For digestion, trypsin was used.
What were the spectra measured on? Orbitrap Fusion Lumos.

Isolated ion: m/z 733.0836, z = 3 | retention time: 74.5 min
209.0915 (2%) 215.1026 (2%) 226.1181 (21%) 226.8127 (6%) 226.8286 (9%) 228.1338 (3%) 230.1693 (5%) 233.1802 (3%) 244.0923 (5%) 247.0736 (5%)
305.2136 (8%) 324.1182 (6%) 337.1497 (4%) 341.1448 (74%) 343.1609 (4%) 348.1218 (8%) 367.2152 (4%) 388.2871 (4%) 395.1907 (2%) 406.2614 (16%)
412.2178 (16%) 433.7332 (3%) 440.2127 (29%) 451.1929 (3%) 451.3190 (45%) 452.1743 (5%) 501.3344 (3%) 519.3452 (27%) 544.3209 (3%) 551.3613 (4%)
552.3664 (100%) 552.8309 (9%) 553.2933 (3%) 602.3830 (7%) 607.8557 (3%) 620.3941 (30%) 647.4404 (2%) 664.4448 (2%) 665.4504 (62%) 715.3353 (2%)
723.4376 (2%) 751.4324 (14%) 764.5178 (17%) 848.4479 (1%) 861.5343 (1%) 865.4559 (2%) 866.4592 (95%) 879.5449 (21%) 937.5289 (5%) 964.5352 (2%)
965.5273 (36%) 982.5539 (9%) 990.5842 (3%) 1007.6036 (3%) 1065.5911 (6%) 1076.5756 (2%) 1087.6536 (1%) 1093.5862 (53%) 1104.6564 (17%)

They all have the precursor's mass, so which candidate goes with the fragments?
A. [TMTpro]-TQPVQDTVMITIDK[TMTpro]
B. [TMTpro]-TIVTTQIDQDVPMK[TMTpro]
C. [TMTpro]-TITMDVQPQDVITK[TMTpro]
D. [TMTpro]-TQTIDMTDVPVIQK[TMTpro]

C. The matched b and y ions number 2 for A, 3 for B, 15 for C and 2 for D.

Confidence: 99%
What each peak is:
215.1026  internal-DV
226.1181  internal-QP
228.1338  internal-VQ
244.0923  internal-QD
247.0736  internal-MD
305.2136  tag ion
341.1448  internal-PQD
343.1609  internal-DVQ
348.1218  internal-TMD
406.2614  b1+
440.2127  internal-DVQP
451.3190  y1+
501.3344  b2-H2O+
519.3452  b2+
544.3209  y7-NH3++
552.3664  y2+
552.8309  y7++
553.2933  internal-PQDVI
602.3830  b3-H2O+
607.8557  y8-H2O++
620.3941  b3+
647.4404  y3-H2O+
665.4504  y3+
723.4376  a4+
751.4324  b4+
764.5178  y4+
848.4479  b5-H2O+
861.5343  y5-H2O+
866.4592  b5+
879.5449  y5+
937.5289  a6+
965.5273  b6+
990.5842  y6-NH3+
1007.6036  y6+
1065.5911  a7+
1093.5862  b7+
1104.6564  y7+